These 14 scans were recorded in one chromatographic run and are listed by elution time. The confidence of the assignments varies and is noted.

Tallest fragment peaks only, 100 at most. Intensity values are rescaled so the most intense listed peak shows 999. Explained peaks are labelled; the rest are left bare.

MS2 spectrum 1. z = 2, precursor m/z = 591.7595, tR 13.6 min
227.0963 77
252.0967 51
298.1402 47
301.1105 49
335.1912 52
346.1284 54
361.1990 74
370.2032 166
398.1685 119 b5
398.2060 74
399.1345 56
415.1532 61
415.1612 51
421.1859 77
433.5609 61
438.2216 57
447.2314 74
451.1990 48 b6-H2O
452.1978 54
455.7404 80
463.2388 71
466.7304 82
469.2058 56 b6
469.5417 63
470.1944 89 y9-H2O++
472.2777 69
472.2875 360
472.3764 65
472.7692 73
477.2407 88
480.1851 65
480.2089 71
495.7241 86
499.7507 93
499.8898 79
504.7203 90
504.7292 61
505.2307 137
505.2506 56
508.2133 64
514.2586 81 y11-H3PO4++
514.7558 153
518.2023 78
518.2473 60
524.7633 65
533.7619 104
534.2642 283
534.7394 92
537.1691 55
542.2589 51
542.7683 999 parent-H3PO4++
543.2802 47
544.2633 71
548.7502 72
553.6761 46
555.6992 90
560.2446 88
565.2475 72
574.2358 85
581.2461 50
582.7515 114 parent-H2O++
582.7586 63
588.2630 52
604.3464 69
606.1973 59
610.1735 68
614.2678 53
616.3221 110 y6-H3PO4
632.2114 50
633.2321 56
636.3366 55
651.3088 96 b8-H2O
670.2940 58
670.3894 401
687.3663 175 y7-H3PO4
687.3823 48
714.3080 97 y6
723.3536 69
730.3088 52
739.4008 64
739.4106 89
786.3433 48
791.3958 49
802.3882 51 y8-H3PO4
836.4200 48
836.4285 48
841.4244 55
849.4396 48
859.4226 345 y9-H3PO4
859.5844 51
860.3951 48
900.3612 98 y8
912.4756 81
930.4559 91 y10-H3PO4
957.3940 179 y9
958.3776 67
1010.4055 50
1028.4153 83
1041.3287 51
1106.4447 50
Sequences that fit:
1. GPAGDATVAS[Phospho]EK - moderate, 65%
2. GPAGDAT[Phospho]VASEK - very weak, 35%
The peaks do not settle the modification site.

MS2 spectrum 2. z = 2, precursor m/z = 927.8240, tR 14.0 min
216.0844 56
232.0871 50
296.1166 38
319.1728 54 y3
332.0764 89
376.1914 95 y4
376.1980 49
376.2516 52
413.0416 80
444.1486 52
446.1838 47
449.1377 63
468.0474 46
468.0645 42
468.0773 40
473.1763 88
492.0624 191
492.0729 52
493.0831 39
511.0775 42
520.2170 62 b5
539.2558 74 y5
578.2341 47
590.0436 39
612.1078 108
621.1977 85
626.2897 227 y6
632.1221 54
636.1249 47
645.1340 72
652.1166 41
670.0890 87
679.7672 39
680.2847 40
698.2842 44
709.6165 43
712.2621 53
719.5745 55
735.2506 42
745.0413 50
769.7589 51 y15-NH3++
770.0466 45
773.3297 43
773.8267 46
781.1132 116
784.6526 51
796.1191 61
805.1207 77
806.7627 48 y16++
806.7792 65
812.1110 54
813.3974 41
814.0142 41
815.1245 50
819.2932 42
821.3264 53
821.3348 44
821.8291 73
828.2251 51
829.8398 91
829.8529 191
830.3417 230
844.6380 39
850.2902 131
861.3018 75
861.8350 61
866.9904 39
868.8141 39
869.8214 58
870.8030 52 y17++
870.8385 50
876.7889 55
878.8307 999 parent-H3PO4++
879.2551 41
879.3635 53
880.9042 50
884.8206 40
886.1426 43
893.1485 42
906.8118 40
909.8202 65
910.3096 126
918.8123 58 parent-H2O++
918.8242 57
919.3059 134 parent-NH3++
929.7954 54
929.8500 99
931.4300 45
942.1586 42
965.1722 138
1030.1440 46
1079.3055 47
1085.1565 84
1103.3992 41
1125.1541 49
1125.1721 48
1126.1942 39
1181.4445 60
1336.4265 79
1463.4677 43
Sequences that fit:
1. NQGGYGGS[Phospho]SSSS[Phospho]SYGSGR - very weak, 15%
2. NQGGYGGS[Phospho]SS[Phospho]SSSYGSGR - very weak, 10%
3. NQGGYGGS[Phospho]S[Phospho]SSSSYGSGR - very weak, 10%
4. NQGGYGGS[Phospho]SSS[Phospho]SSYGSGR - very weak, 10%
The peaks do not settle the modification site.

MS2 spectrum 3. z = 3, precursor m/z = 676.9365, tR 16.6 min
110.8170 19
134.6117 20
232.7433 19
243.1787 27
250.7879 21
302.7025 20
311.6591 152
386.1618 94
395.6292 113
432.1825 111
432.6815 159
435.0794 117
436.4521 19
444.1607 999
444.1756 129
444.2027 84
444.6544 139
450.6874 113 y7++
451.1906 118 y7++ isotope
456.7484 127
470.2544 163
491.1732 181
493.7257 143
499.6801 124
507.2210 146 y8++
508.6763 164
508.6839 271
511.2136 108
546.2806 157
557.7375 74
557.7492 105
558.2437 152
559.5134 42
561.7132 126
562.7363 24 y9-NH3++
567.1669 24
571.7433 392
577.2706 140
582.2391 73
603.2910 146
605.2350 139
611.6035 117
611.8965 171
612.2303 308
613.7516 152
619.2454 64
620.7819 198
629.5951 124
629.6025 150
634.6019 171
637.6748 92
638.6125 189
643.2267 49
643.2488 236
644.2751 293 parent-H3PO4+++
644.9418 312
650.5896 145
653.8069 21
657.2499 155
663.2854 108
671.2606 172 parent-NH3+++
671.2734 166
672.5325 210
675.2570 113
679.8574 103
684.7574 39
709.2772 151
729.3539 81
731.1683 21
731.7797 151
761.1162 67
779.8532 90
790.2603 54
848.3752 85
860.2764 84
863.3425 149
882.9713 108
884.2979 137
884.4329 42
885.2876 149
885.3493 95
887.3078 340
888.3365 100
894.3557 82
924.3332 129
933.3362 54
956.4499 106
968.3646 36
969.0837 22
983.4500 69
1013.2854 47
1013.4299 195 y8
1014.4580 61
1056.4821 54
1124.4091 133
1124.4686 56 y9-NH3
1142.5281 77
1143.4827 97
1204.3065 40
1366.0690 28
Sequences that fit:
1. YADLT[Phospho]EDQLPSC[Carbamidomethyl]ES[Phospho]LK - very weak, 20%
2. YADLT[Phospho]EDQLPS[Phospho]C[Carbamidomethyl]ESLK - very weak, 15%
3. Y[Phospho]ADLTEDQLPSC[Carbamidomethyl]ES[Phospho]LK - very weak, 15%
The peaks do not settle the modification site.

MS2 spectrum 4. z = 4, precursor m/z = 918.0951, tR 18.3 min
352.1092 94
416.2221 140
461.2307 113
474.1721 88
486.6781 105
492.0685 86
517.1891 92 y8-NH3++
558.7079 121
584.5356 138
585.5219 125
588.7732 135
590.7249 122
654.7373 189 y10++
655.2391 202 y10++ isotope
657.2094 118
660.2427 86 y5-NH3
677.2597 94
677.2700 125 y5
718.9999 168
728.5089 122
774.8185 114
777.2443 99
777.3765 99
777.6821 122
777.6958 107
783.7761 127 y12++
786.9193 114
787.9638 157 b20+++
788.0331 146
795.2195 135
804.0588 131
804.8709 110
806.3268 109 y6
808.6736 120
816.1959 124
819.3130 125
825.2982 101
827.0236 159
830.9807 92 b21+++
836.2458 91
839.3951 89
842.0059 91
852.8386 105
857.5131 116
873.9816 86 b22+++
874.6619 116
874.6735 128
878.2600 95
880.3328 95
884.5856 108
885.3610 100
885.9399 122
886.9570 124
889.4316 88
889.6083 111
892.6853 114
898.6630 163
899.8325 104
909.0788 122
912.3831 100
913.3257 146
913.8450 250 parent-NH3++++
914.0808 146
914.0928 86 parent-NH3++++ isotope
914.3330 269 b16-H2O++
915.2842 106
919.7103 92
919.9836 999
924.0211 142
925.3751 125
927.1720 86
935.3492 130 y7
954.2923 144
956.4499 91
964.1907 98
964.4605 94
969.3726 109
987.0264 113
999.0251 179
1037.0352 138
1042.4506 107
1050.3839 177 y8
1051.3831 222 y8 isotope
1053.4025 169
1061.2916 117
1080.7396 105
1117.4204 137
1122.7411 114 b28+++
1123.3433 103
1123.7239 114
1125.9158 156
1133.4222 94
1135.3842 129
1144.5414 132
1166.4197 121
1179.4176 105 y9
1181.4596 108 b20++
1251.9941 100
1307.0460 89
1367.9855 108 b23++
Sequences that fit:
1. MHNLHGTKPPPS[Phospho]EGS[Phospho]DEEEEEEDEEDEEER - weak, 45%
2. MHNLHGT[Phospho]KPPPS[Phospho]EGSDEEEEEEDEEDEEER - very weak, 25%
3. MHNLHGT[Phospho]KPPPSEGS[Phospho]DEEEEEEDEEDEEER - very weak, 20%
The peaks do not settle the modification site.

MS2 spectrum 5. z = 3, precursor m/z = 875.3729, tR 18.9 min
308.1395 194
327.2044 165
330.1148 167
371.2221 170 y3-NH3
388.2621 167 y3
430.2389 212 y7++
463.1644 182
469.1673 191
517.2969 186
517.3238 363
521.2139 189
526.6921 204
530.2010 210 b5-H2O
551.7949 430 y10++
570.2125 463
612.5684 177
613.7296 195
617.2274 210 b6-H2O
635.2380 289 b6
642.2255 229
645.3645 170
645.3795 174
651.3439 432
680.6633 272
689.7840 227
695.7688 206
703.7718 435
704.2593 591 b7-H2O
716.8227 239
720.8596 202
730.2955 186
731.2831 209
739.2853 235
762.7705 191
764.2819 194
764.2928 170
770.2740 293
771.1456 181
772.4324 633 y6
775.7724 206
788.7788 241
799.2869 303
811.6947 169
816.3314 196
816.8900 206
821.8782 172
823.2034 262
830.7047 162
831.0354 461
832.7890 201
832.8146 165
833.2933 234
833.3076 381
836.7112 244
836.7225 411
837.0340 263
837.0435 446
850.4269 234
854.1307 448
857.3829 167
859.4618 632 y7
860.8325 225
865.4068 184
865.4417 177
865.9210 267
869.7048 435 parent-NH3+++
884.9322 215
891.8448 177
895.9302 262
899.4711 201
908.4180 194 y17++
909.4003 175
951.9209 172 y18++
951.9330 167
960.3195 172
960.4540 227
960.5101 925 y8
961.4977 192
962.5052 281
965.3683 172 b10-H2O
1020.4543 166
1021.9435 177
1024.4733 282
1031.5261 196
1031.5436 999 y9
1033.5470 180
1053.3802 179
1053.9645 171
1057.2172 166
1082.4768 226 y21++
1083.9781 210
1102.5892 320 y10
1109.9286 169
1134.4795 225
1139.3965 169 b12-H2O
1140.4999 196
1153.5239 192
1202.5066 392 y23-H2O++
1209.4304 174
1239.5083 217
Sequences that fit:
1. MAEESSSSSSSSS[Phospho]PTAATSQQQQLK - very weak, 25%
2. MAEESSSSSSSS[Phospho]SPTAATSQQQQLK - very weak, 15%
3. MAEESSSSSSS[Phospho]SSPTAATSQQQQLK - very weak, 15%
4. MAEESSSSSS[Phospho]SSSPTAATSQQQQLK - very weak, 10%
The peaks do not settle the modification site.

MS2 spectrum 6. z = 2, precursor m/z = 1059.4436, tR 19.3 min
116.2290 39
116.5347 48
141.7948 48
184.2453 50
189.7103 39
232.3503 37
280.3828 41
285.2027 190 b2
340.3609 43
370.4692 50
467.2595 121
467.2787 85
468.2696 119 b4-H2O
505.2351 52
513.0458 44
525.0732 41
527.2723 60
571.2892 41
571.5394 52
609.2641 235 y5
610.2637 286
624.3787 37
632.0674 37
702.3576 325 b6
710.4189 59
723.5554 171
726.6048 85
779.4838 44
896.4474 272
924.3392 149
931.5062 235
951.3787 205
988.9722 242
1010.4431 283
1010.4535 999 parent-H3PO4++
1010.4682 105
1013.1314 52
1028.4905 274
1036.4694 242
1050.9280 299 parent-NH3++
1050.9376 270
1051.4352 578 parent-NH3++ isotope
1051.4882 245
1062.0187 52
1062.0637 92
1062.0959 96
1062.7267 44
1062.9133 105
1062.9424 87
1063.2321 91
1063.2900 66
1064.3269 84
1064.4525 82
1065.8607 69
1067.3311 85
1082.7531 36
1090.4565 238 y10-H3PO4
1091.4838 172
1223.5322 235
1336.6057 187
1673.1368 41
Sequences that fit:
1. RKNSTDLDS[Phospho]APEDPTS[Phospho]PK - weak, 40%
2. RKNS[Phospho]TDLDSAPEDPTS[Phospho]PK - very weak, 10%
3. RKNSTDLDS[Phospho]APEDPT[Phospho]SPK - very weak, 5%
The peaks do not settle the modification site.

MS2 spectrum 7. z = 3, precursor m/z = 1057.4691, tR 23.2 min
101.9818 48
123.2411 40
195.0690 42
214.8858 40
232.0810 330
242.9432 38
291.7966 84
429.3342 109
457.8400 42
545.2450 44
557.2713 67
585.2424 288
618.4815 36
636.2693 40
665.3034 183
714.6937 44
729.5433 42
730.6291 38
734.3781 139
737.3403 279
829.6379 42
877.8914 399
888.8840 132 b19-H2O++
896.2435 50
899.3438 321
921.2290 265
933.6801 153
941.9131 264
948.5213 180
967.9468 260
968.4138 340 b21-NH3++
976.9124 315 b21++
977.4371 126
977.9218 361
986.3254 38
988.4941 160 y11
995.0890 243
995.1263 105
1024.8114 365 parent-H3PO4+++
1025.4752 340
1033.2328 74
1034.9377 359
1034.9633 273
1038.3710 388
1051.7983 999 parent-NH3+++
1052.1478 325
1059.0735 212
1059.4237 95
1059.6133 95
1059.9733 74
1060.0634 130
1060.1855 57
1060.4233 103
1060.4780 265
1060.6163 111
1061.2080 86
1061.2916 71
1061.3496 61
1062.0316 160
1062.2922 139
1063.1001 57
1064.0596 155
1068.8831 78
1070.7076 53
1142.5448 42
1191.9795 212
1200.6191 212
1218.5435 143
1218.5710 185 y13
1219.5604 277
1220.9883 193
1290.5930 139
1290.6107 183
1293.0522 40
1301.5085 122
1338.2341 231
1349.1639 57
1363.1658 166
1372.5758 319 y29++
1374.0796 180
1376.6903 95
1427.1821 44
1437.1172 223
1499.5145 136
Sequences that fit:
1. AVGAQAS[Phospho]VGSRSEGEGEAASADDGSLNTSGAGPK - weak, 40%
2. AVGAQASVGS[Phospho]RSEGEGEAASADDGSLNTSGAGPK - very weak, 10%
3. AVGAQASVGSRSEGEGEAAS[Phospho]ADDGSLNTSGAGPK - very weak, 5%
4. AVGAQASVGSRS[Phospho]EGEGEAASADDGSLNTSGAGPK - very weak, 5%
The peaks do not settle the modification site.

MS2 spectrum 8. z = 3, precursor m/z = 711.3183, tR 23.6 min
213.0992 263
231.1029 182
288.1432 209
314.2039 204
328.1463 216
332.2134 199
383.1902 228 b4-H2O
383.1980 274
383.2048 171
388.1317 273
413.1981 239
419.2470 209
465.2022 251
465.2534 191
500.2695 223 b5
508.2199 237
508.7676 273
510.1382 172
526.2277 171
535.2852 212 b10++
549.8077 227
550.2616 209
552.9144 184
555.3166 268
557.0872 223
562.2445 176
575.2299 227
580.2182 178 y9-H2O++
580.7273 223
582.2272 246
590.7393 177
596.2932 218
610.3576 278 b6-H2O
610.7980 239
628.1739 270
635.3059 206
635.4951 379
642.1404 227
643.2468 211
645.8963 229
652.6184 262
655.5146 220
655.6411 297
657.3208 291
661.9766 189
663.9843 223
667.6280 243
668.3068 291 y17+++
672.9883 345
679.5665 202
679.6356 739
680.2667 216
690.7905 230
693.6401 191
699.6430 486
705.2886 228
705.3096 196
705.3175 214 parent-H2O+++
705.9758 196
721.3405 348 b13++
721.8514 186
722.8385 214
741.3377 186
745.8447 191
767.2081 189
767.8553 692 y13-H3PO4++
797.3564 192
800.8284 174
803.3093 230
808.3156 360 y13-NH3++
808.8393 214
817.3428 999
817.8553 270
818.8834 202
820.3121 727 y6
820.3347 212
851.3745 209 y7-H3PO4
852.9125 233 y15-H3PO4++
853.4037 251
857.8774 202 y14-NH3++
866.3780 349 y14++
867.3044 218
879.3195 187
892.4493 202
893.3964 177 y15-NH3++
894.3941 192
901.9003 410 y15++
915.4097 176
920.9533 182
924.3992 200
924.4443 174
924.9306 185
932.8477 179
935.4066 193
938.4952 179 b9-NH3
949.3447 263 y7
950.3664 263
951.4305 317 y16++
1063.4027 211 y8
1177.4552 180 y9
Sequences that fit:
1. ETVAVKPTENNEEEFTS[Phospho]K - weak, 55%
2. ETVAVKPTENNEEEFT[Phospho]SK - weak, 45%
The peaks do not settle the modification site.

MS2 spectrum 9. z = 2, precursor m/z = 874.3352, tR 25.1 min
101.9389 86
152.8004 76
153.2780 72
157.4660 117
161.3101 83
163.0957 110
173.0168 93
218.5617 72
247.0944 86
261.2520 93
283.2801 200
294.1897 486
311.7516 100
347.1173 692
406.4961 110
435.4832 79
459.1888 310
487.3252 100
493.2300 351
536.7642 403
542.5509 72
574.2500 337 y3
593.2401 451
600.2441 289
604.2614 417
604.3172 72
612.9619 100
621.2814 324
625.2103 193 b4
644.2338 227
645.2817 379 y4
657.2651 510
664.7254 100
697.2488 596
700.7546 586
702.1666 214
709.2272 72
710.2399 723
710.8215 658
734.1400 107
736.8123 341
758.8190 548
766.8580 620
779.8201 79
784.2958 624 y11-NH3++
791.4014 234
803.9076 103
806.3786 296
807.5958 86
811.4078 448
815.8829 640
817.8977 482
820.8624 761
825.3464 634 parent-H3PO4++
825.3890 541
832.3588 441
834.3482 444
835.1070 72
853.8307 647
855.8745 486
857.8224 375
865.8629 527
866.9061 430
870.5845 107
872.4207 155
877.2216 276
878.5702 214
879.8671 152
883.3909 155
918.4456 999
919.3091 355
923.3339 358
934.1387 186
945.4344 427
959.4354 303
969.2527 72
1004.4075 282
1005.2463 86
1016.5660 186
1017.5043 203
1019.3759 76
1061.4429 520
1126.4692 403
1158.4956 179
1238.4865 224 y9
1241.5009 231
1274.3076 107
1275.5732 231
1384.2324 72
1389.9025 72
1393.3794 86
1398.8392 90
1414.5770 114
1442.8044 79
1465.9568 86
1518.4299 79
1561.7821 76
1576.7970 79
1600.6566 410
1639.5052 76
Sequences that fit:
1. YWC[Carbamidomethyl]DAEYDAY[Phospho]RR - strong, 90%

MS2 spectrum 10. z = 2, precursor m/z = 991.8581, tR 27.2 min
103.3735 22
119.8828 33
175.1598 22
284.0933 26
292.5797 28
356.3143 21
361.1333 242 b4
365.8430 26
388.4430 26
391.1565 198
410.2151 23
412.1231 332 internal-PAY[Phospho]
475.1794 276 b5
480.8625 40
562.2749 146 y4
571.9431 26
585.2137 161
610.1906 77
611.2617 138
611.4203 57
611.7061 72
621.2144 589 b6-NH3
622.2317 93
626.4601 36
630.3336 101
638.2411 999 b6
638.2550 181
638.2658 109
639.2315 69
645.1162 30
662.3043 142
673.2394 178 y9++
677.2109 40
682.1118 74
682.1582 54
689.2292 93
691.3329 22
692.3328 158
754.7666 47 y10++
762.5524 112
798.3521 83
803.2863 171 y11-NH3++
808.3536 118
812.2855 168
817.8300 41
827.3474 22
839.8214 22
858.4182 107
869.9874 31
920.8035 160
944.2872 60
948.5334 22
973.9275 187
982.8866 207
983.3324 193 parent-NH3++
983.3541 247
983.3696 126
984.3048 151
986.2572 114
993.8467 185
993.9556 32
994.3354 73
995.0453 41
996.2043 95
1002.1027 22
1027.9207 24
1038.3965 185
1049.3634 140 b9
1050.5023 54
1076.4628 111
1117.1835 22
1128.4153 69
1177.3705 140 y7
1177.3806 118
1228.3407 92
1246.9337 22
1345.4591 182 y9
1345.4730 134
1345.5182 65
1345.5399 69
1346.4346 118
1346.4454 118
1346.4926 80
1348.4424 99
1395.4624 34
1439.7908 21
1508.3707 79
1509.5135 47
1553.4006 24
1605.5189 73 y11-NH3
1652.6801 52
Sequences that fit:
1. SSDANYPAY[Phospho]Y[Phospho]ESWNR - strong, 90%

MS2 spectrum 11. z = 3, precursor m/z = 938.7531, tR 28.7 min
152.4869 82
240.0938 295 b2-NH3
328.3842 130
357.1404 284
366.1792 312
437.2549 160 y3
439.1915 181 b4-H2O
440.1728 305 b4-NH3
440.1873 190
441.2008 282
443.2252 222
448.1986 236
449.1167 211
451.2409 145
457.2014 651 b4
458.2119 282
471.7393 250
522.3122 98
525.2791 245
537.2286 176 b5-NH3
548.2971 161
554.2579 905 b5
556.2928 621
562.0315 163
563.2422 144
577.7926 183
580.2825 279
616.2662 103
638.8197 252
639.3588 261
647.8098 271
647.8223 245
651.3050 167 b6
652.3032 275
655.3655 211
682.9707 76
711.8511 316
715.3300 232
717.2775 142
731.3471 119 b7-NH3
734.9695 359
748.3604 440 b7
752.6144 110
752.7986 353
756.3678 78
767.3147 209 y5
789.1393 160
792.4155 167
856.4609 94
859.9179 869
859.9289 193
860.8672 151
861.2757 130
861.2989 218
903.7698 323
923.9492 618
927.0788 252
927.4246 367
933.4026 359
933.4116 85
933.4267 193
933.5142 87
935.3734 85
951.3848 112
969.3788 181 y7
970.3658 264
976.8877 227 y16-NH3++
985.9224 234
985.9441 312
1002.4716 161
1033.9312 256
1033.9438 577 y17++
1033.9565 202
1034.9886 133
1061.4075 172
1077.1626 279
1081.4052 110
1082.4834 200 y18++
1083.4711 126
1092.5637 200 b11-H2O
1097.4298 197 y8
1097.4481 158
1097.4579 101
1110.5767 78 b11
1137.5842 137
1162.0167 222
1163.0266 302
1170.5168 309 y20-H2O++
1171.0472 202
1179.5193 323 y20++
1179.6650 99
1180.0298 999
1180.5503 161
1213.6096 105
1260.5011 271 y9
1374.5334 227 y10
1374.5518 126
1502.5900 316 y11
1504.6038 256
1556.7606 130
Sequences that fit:
1. QQEAPPPPPPATTQNYQDSY[Phospho]SYVR - moderate, 80%
2. QQEAPPPPPPATTQNYQDSYSY[Phospho]VR - very weak, 15%
The peaks do not settle the modification site.

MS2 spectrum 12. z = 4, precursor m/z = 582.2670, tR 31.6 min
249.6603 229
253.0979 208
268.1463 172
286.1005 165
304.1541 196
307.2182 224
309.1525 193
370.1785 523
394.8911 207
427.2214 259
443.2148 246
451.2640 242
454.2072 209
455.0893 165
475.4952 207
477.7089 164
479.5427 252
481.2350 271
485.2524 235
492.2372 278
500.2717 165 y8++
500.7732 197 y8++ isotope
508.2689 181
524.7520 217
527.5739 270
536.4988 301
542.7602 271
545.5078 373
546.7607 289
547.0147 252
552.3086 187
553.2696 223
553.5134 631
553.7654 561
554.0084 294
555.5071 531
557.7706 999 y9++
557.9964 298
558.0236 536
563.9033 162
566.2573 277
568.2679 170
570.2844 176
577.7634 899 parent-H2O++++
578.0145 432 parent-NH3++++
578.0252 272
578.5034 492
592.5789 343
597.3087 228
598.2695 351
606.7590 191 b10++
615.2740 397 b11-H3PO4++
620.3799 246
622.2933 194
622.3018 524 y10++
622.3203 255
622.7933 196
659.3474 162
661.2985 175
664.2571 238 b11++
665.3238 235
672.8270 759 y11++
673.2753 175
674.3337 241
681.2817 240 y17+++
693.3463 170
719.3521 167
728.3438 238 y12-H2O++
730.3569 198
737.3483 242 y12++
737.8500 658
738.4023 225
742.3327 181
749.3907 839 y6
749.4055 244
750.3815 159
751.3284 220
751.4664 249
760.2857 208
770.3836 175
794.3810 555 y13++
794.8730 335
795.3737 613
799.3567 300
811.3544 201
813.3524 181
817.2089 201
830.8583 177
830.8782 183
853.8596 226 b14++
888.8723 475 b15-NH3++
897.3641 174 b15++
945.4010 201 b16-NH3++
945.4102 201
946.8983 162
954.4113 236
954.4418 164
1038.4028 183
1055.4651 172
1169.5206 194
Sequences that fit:
1. RKTS[Phospho]DANETEDHLESLIC[Carbamidomethyl]K - moderate, 70%
2. RKT[Phospho]SDANETEDHLESLIC[Carbamidomethyl]K - very weak, 30%
The peaks do not settle the modification site.

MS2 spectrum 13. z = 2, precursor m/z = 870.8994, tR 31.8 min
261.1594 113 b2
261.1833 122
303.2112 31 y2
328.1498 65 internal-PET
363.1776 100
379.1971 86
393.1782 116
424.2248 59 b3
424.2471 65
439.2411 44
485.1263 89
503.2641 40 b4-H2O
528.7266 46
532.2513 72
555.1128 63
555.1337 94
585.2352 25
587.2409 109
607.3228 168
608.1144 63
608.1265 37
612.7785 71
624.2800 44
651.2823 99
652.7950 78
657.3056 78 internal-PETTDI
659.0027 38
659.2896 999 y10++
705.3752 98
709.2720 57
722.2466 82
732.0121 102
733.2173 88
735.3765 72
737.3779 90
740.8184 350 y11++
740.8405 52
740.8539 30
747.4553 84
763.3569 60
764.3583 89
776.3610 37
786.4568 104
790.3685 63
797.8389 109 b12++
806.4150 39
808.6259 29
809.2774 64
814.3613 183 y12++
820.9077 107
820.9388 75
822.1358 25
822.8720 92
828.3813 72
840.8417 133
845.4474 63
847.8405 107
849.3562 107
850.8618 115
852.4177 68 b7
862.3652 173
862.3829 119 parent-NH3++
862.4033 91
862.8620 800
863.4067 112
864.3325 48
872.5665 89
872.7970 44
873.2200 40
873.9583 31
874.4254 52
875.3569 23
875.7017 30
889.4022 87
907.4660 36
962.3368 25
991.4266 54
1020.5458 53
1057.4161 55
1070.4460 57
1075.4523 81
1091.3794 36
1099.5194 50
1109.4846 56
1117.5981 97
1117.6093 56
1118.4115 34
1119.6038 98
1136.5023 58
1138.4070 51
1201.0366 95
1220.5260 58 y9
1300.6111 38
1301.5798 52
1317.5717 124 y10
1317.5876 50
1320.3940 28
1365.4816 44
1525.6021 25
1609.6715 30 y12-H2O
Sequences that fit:
1. IFYPETTDIY[Phospho]DRK - very strong, 98%

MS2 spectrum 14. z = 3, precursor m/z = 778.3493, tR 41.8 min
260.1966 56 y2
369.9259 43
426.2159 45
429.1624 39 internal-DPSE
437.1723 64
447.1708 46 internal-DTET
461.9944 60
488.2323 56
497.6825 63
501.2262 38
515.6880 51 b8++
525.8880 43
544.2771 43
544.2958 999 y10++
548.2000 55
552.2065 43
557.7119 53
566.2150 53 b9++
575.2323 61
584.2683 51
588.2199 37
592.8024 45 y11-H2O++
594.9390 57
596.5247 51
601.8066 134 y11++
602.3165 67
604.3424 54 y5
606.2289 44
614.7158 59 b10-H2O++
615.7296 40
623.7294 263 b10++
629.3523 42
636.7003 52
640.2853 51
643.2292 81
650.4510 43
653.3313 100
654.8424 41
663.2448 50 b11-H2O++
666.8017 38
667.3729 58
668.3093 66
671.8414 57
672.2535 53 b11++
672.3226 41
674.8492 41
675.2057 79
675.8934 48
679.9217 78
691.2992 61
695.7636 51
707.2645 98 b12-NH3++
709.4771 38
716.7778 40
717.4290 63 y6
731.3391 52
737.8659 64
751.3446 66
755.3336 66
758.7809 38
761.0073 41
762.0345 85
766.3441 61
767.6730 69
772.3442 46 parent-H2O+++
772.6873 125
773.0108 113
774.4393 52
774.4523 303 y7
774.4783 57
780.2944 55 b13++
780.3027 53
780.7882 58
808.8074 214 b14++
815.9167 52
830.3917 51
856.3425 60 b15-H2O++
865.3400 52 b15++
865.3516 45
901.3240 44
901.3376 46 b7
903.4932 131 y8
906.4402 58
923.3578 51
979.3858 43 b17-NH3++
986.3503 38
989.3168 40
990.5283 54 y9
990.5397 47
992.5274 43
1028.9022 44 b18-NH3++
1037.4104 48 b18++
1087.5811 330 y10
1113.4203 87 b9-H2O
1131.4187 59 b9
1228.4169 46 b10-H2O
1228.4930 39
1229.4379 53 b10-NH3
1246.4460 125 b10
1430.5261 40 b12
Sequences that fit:
1. EKPSY[Phospho]DTETDPSEGLMNVLK - very strong, 99%

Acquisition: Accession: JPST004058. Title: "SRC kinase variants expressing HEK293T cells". Sampled organism(s): Homo sapiens. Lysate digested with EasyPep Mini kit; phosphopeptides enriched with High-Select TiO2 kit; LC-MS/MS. Conditions of this sample: strain: HEK293T; material: cell lysate; extract: TiO2 phosphopeptide enrichment. Proteins were proteolysed with trypsin.